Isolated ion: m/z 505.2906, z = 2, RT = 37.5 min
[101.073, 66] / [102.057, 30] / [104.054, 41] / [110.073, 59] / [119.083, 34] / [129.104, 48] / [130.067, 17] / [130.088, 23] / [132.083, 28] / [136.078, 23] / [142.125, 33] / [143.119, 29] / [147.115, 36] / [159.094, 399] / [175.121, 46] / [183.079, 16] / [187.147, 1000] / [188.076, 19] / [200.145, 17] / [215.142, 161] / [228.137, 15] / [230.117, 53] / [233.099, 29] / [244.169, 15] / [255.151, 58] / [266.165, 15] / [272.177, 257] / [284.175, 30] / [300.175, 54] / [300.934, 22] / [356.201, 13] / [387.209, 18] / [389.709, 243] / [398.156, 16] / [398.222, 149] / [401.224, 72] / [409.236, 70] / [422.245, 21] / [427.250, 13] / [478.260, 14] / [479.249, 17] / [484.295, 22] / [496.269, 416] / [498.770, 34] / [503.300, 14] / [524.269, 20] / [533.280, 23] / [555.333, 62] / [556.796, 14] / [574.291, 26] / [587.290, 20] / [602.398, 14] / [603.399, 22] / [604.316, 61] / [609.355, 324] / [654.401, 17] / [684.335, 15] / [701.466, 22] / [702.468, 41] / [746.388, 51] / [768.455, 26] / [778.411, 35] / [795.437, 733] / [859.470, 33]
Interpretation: TIWLSHPR (secure, 99%)
Modified residues: none; Monoisotopic mass: 1008.5505 Da; Precursor error: +16.0 ppm; Bonds covered: 6 of 7; Protein: Uncharacterized protein (RAK27_07450, A0AAW9JSA0); Protein positions: 33-40; Taxon: Carnobacterium maltaromaticum; Measured neutral mass: 1008.567 Da; Residues whose order the peaks leave open: T1-I2
Peak labels:
110.073 imm. H
159.094 imm. W
175.121 y1
187.147 a2
215.142 b2
255.151 y2-NH3
272.177 y2
300.175 internal IW
387.209 internal WLS
389.709 y6-NH3++
398.222 y6++
401.224 b3
409.236 y3
478.260 y4-H2O
496.269 y4
524.269 internal WLSH
609.355 y5
778.411 y6-NH3
795.437 y6

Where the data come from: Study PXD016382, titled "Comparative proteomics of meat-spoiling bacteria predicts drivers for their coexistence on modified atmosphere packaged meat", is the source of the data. Recorded for this sample: material: bacterial cells; medium: meat simulation medium; time: exponential growth phase. Proteins were cut into peptides with trypsin. For these measurements the instrument was Q Exactive HF-X and fragmentation was done by HCD.